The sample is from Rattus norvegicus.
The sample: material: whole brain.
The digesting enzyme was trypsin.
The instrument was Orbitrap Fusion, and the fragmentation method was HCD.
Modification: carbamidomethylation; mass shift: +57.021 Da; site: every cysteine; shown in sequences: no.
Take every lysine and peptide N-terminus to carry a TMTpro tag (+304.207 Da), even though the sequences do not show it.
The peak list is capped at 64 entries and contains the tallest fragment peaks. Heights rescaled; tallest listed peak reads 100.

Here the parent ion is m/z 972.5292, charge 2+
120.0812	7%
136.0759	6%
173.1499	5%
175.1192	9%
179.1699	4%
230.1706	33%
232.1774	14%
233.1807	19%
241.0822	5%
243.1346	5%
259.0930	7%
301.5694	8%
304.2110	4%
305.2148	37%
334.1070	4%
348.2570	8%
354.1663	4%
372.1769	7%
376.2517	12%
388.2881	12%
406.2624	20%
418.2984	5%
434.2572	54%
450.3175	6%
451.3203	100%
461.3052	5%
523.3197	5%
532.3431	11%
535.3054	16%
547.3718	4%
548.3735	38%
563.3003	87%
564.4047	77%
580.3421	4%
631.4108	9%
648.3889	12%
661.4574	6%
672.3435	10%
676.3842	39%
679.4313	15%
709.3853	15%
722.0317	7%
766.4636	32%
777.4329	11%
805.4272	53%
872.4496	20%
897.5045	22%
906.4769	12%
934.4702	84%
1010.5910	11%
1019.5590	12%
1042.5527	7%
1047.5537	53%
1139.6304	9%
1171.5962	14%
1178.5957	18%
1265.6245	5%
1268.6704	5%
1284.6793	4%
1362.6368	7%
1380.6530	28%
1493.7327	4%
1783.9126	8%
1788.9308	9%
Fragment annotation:
451.3203: y1
564.4047: y2
679.4313: y3
766.4636: y4
897.5045: y5
1010.5910: y6
1139.6304: y7
1268.6704: y8
434.2572: b1
563.3003: b2
676.3842: b3
805.4272: b4
934.4702: b5
1047.5537: b6
1178.5957: b7
1265.6245: b8
1380.6530: b9
1493.7327: b10
1362.6368: b9-H2O
406.2624: a1
535.3054: a2
648.3889: a3
777.4329: a4
906.4769: a5
1019.5590: a6
241.0822: int EE-H2O
243.1346: int EL
259.0930: int EE
334.1070: int MSD
354.1663: int ELE-H2O
372.1769: int ELE
305.2148: cleaved tag
Proposed peptides: {"EELEELMSDIK": "firm, 99%"}
Bonds covered: 10 of 10; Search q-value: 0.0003; Source protein: Syntaxin-1A (Stx1a, P32851); Location: 73-83; Precursor neutral mass: 1943.044 Da